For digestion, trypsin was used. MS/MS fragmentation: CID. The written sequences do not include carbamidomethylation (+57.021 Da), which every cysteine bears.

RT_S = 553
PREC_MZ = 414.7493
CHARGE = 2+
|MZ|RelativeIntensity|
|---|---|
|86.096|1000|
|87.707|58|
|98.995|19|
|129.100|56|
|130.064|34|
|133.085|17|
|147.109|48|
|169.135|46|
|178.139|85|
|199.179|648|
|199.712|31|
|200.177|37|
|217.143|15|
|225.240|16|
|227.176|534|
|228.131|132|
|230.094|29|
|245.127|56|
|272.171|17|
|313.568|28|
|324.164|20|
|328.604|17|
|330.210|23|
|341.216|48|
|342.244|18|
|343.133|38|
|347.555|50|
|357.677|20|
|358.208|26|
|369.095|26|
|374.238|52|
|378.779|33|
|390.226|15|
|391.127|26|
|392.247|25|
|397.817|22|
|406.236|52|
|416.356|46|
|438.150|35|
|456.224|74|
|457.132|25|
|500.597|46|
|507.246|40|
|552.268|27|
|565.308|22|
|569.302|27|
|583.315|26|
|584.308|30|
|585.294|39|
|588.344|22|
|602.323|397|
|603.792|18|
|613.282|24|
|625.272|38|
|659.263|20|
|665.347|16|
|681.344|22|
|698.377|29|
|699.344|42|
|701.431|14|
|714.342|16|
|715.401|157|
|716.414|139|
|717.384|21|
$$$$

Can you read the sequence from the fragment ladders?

Precursor record: m/z 414.7493 | charge 2+ | neutral mass 827.484 Da.

The y ions, taken from the C-terminus, build up from water plus a proton (19.018):
y? 374.238: +355.220 = an unresolved gap
y? 602.323: +228.085 = a gap that could be M + P, or N + N
y? 715.401: +113.078 = L/I
Remaining mass between the last y ion and MH+: 113.09 = L/I

The b series is read from the N-terminus and starts from a proton (1.007):
b2 227.176: +226.169 = perhaps L/I + L/I
b3 341.216: +114.040 = N
b5 569.302: +228.086 = a gap that could be M + P, or N + N
What remains between the final b ion and the whole peptide (MH+, less water)? 241.18 = a gap that could be K + L/I

Between the cleavages of b 341.216 and y 374.238, by the precursor mass: 114.04 = N
Between the cleavages of b 569.302 and y 374.238, by the precursor mass: 114.04 = N

That gives LLNNN[gap 241.18]; these steps do not settle the rest. I and L are not distinguished.

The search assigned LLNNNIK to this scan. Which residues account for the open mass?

The gap of 241.18 is IK, calculated 241.179.
Calculated mass 827.487 Da; observed 827.484 Da.

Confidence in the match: 95%
Explained peaks: immonium L/I (86.096), a2 (199.179), b2 (227.176), y5 (602.323), y6 (715.401), int. LN (228.131), y1-H2O (129.100), parent-NH3++ (406.236), y3 (374.238), b3 (341.216), y5-NH3 (585.294), int. NNN (343.133), y6-NH3 (698.377), b5 (569.302), b5-NH3 (552.268), y6++ (358.208)